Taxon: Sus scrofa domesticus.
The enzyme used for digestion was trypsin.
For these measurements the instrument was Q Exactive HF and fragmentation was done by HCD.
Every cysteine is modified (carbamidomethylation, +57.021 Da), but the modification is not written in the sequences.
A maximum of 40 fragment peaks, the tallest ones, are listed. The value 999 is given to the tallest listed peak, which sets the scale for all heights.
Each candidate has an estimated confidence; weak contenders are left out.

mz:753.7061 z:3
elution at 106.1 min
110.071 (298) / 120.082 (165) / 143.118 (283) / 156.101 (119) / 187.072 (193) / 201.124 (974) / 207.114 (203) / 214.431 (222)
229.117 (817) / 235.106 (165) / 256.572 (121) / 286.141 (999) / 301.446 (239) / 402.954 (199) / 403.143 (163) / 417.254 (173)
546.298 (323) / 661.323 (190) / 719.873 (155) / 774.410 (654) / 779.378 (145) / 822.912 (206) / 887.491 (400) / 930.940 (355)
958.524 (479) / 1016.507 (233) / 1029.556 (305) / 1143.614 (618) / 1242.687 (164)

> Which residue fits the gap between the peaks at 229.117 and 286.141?
Gap: 57.024 | Match: glycine (G) | Residue mass: 57.021

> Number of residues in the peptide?
Number of residues: 22.

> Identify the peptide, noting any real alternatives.
DLGLSESGEEVNAAILDEGGRK - secure

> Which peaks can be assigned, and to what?
int(GE): 187.072
a_2: 201.124
b_2: 229.117
b_3: 286.141
int(ESGE): 403.143
y_4: 417.254
y_5: 546.298
y_6: 661.323
y_7: 774.410
y_16^2+: 822.912
y_8: 887.491
y_18^2+: 930.940
y_9: 958.524
y_10: 1029.556
y_11: 1143.614
y_12: 1242.687

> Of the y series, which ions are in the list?
y4, y5, y6, y7, y8, y9, y10, y11, y12, y16 and y18.